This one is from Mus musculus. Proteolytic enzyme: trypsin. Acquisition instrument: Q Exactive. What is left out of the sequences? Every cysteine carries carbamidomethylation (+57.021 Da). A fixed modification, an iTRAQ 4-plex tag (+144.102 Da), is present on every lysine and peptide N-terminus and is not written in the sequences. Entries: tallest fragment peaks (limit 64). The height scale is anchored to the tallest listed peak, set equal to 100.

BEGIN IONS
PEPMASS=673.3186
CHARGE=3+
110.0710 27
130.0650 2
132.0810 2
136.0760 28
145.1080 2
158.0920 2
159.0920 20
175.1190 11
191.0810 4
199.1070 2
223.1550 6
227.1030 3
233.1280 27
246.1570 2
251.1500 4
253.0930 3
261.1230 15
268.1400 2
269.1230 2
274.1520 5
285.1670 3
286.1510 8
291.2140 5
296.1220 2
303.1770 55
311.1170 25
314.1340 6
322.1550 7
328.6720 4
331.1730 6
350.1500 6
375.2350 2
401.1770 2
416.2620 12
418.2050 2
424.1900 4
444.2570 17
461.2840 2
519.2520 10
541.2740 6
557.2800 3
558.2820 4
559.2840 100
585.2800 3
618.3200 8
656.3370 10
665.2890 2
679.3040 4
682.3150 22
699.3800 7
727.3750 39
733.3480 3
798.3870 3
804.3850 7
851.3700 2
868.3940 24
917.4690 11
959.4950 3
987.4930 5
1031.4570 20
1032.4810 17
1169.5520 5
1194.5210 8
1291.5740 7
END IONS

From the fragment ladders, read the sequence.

The precursor's neutral mass is 2016.934 Da, given m/z 673.3186 and charge 3+.

Start at 19.018 (water plus a proton) and follow the y series from the C-terminus:
y1 175.1190: +156.1012 = R
y2 303.1770: +128.0580 = Q
y3 418.2050: +115.0280 = D
y4 519.2520: +101.0470 = T
y5 682.3150: +163.0630 = Y
y6 868.3940: +186.0790 = W
y7 1031.4570: +163.0630 = Y
y8 1194.5210: +163.0640 = Y
y9 1291.5740: +97.0530 = P
From: last y ion; to: whole peptide (MH+); difference: 726.37 = an unread stretch

b-ion series, N-terminus onward, starting at 1.007 (a proton):
b1 274.1520: +273.1447 = E with the terminal +144.10
b2 331.1730: +57.0210 = G
b3 444.2570: +113.0840 = L/I
b4 559.2840: +115.0270 = D
b5 656.3370: +97.0530 = P
b6 727.3750: +71.0380 = A
b8 987.4930: +260.1180 = perhaps L/I + M(+15.99), or P + Y (order unknown)

The match is EGIDPAPYYWYTDQR (calculated mass 2016.934 Da). Telling L from I takes more than these masses.

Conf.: 0.99
Peaks accounted for: 136.0760: Y immonium | 145.1080: tag ion | 158.0920: y1-NH3 | 159.0920: W immonium | 175.1190: y1 | 233.1280: int(PY-CO) | 246.1570: a1 | 261.1230: int(PY) | 274.1520: b1 | 285.1670: y2-H2O | 286.1510: y2-NH3 | 303.1770: y2 | 322.1550: int(YW-CO) | 331.1730: b2 | 350.1500: int(YW) | 401.1770: y3-NH3 | 416.2620: a3 | 418.2050: y3 | 424.1900: int(PYY) | 444.2570: b3 | 519.2520: y4 | 541.2740: b4-H2O | 559.2840: b4 | 656.3370: b5 | 665.2890: y5-NH3 | 682.3150: y5 | 699.3800: a6 | 727.3750: b6 | 851.3700: y6-NH3 | 868.3940: y6 | 959.4950: a8 | 987.4930: b8 | 1031.4570: y7 | 1194.5210: y8 | 1291.5740: y9